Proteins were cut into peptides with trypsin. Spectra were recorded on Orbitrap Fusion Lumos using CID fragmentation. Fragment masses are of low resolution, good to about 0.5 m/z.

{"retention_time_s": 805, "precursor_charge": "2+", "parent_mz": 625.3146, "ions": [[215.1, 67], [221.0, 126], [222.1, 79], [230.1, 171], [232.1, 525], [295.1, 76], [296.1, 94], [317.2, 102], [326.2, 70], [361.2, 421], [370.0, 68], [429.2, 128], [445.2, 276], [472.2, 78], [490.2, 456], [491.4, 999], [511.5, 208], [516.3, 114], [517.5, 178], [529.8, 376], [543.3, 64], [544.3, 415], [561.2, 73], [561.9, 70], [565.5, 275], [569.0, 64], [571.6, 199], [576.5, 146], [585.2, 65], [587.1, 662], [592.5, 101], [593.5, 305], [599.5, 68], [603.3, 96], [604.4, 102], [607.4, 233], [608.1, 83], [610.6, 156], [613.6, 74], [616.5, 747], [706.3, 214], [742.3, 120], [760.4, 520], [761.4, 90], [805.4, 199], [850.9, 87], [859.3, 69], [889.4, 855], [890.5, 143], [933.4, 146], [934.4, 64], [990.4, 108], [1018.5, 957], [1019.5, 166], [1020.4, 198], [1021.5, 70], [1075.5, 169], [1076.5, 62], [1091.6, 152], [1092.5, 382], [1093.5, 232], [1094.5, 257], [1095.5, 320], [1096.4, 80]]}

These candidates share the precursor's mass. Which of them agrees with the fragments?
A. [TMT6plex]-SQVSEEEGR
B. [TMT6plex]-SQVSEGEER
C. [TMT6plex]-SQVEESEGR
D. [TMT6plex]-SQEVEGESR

Result: A, [TMT6plex]-SQVSEEEGR. Ion matches (b and y): 13 for A, 9 for B, 11 for C and 6 for D.

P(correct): 99%
Peak labels:
y2+	232.1
y3+	361.2
y4+	490.2
y6+	706.3
y7+	805.4
y8+	933.4
b1+	317.2
b2+	445.2
b3+	544.3
b5+	760.4
b6+	889.4
b7+	1018.5
b8+	1075.5
y2-NH3+	215.1
y4-H2O+	472.2
b5-H2O+	742.3
a3+	516.3
a4+	603.3
precursor-H2O++	616.5
b5+ isotope	761.4
b6+ isotope	890.5
y8+ isotope	934.4
b7+ isotope	1019.5
b8+ isotope	1076.5